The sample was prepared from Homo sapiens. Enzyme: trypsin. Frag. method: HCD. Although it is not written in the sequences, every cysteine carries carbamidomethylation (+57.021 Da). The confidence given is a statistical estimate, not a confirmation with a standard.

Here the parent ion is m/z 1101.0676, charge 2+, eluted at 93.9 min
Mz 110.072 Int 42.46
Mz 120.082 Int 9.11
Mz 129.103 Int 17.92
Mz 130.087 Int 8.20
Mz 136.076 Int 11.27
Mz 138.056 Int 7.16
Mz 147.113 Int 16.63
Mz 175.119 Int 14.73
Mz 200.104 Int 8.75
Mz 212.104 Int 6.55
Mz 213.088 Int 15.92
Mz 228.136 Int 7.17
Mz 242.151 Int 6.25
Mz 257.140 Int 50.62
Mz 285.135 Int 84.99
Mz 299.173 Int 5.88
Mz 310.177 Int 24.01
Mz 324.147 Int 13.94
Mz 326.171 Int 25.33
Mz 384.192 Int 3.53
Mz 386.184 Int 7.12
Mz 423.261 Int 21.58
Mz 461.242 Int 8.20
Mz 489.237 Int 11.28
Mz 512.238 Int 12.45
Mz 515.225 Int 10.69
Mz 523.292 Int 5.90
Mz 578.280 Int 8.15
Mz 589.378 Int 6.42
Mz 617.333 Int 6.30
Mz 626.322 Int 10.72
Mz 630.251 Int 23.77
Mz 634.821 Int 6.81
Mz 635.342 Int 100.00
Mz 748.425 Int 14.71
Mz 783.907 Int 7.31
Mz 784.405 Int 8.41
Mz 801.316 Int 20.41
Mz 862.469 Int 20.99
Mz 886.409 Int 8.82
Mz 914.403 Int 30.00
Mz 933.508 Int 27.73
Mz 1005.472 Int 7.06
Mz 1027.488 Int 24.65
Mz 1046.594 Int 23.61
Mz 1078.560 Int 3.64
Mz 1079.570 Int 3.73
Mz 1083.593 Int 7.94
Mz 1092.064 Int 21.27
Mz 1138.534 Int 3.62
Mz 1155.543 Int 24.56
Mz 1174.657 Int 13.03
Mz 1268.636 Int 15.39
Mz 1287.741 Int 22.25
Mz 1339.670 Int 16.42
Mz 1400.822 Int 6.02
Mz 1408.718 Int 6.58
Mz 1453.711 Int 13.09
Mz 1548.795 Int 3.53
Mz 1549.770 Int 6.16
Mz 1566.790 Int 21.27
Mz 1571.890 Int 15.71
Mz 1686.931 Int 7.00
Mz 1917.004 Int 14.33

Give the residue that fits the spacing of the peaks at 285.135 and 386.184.
Between the peaks lies a gap of 101.049, matching threonine (T), for which the residue mass is 101.048.

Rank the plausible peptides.
* HFTEDGNILQLANLPDLYK | 99%

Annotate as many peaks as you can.
110.07 imm. H, 120.08 imm. F, 129.10 y(1)-18, 130.09 y(1)-17, 136.08 imm. Y, 147.11 y(1), 213.09 PD internal, 228.14 NI internal, 242.15 LQ internal, 257.14 a(2), 285.14 b(2), 299.17 LAN internal, 310.18 y(2), 326.17 LPD internal, 386.18 b(3), 423.26 y(3), 489.24 PDLY internal, 515.23 b(4), 578.28 b(10)^2, 617.33 y(5)-18, 630.25 b(5), 634.82 b(11)^2, 635.34 y(5), 748.43 y(6), 783.91 b(14)^2, 784.41 b(14)^2+i, 801.32 b(7), 862.47 y(7), 886.41 a(8), 914.40 b(8), 933.51 y(8), 1027.49 b(9), 1046.59 y(9), 1092.06 prec-18^2, 1138.53 b(10)-17, 1155.54 b(10), 1174.66 y(10), 1268.64 b(11), 1287.74 y(11), 1339.67 b(12), 1400.82 y(12), 1453.71 b(13), 1548.80 b(14)-18, 1549.77 b(14)-17, 1566.79 b(14), 1571.89 y(14), 1686.93 y(15), 1917.00 y(17)

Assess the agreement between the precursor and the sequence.
The theoretical value, m/z 1101.0655, yields a relative error of +1.9 ppm.

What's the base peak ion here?
Identity of m/z 635.342: y(5) - the last 5 residues (PDLYK), charge 1+.

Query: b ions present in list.
b2, b3, b4, b5, b7, b8, b9, b10, b11, b12, b13 and b14.

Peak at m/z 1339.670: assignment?
The peak at m/z 1339.670 is b(12): the first 12 residues (HFTEDGNILQLA), charge 1+.